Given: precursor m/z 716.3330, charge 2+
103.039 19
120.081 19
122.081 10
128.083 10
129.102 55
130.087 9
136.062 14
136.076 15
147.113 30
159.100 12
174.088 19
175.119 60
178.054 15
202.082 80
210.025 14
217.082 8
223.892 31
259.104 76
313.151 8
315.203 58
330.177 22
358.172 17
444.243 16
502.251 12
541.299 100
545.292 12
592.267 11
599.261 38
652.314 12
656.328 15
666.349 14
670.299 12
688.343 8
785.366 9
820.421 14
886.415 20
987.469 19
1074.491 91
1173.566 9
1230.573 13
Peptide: NSGVSTTEDPEPAK (confidence 0.99)
Calculated mass: 1430.6525 Da
Error: -0.7 ppm
Explained intensity: 64%
From protein: Polyphosphatidylinositol phosphatase INP52 (INP52, P50942)
Position in protein: 1094-1107
Observed mass: 1430.651 Da
Matched peaks: 147.113 is y1; 315.203 is y3; 444.243 is y4; 541.299 is y5; 656.328 is y6; 785.366 is y7; 886.415 is y8; 987.469 is y9; 1074.491 is y10; 1173.566 is y11; 1230.573 is y12; 202.082 is b2; 259.104 is b3; 358.172 is b4; 129.102 is y1-H2O; 130.087 is y1-NH3; 174.088 is a2; 330.177 is a4

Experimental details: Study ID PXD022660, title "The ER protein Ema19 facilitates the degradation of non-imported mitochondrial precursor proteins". The study covers Chlamydomonas reinhardtii and Saccharomyces cerevisiae. Experimental condition: material: cell lysate; medium: full medium with 2% glucose; extract: GFP-Trap co-immunoprecipitation, on-bead tryptic digest. The proteins underwent trypsin digestion. Measured on Q Exactive HF. Where isotope peaks gave a fragment's charge, it was converted to its singly charged m/z.